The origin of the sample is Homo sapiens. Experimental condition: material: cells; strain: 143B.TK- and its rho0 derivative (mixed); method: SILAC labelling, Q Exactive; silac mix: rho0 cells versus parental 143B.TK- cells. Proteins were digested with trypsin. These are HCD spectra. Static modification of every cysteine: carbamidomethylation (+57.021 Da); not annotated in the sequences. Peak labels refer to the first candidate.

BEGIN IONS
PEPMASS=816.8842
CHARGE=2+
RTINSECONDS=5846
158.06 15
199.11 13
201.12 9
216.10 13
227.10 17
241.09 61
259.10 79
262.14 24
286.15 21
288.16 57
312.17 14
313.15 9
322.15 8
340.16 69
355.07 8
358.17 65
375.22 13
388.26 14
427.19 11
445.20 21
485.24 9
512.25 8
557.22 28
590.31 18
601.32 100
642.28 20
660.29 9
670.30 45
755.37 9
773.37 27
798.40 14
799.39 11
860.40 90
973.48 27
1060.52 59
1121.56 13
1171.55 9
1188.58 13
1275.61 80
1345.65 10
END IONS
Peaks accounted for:
262.14	y2 +DK
375.22	y3 +I
601.32	y5 +PE
973.48	y9
1060.52	y10 +S
1188.58	y11 +Q
1275.61	y12 +S
158.06	b1 +[+43.0058]-N
259.10	b2 +T
358.17	b3 +V
445.20	b4 +S
660.29	b6 +QS
1171.55	y11-NH3
241.09	b2-H2O
340.16	b3-H2O
427.19	b4-H2O
642.28	b6-H2O
755.37	b7-H2O
199.11	PE-CO internal
201.12	TV internal
216.10	SQ internal
227.10	PE internal
288.16	TVS internal
Proposed peptide: [+43.0058]-NTVSQSISGDPEIDK - 90%
PTMs: carbamylation on the N-terminus; Formula: C66H109N19O29; Theoretical neutral mass: 1631.7639 Da; Precursor mass error: -6.1 ppm; Share of listed intensity explained: 70%; Organism: Homo sapiens; Observed mass: 1631.754 Da